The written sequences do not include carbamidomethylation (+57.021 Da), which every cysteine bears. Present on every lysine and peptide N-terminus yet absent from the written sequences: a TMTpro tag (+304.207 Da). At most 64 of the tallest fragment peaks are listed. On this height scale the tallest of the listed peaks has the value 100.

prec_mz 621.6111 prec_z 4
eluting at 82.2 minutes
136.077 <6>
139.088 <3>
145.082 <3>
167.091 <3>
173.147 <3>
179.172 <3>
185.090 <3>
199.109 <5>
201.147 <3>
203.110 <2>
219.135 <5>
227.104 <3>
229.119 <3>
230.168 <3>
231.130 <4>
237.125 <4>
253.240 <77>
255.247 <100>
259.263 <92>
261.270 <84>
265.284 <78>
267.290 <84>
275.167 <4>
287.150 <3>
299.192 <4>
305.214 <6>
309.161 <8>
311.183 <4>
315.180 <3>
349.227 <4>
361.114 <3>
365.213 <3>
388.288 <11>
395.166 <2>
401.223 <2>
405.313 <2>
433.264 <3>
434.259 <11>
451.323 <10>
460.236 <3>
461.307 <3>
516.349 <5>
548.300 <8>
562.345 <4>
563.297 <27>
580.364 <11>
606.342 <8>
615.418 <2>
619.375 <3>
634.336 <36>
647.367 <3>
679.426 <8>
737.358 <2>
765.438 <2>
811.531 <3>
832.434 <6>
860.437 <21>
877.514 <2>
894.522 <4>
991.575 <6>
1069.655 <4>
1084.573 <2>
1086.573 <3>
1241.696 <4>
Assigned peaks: {"451.323": "y1 +K", "580.364": "y2 +E", "679.426": "y3 +V", "894.522": "y5 +SQ", "991.575": "y6 +P", "434.259": "b1 +E", "563.297": "b2 +E", "634.336": "b3 +A", "860.437": "b5 +PE", "562.345": "y2-H2O", "606.342": "a3", "832.434": "a5", "305.214": "cleaved tag"}
Top candidate: EEAPEVTKPSQVEK, firm, 99%
PTMs: only the fixed ones; Calculated monoisotopic mass: 2482.4101 Da; Observed mass: 2482.415 Da; Order not shown by the fragments: P4-E5, V6-K8, S10-Q11

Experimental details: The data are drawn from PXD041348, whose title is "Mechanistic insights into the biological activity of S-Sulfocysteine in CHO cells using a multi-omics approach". Taxon: Cricetulus griseus. Cell pellets lysed in RIPA, reduced/alkylated, on-bead trypsin digestion (KingFisher), TMTpro 16plex labeling, mixed, high-pH reversed-phase fractionation; nanoLC on Aurora C18 column with timsTOF Pro in DDA-PASEF positive mode. Recorded for this sample: run type: fraction series; strain: CHO-K1 GS; material: cells; extract: tryptic peptides, high pH reversed-phase fraction; fraction: fraction 2. Proteins were subjected to digestion with trypsin. Data acquired on timsTOF Pro.